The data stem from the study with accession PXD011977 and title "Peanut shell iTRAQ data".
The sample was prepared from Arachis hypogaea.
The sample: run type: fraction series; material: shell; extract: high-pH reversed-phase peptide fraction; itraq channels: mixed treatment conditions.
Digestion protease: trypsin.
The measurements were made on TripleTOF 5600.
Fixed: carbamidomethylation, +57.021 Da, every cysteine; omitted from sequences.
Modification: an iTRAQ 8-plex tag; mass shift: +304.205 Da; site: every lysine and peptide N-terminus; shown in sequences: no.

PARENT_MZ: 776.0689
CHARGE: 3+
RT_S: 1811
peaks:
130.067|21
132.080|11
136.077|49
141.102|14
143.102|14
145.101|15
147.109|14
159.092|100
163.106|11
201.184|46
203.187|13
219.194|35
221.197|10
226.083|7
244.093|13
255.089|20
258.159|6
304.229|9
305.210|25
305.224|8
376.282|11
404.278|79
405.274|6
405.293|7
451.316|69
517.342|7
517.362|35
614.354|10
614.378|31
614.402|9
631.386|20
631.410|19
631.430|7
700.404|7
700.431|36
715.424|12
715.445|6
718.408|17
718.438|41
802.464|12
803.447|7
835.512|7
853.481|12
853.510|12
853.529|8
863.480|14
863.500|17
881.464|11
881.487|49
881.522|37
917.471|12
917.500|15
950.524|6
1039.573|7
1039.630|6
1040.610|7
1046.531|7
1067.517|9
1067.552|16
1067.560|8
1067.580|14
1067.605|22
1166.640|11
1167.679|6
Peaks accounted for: y1+ = 451.32, y2+ = 614.38, y3+ = 715.42, y4+ = 802.46, y5+ = 917.47, y6+ = 1046.53, b1+ = 404.28, b2+ = 517.36, b3+ = 631.41, b4+ = 718.44, b5+ = 881.49, b6+ = 1067.58, b7+ = 1166.64, b4-H2O+ = 700.43, b5-H2O+ = 863.50, a1+ = 376.28, a5+ = 853.51, internal-NE-H2O = 226.08, internal-NE = 244.09, immonium Y = 136.08, immonium W = 159.09, whole tag = 305.21
Ranked matches:
#1 VLNSYWVNEDSTYK, very strong
Molecular formula: C92[13C]14H160N24[15N]2O32
Mass error: -10.9 ppm
Intensity explained: 55%
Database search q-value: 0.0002
Neutral mass: 2325.185 Da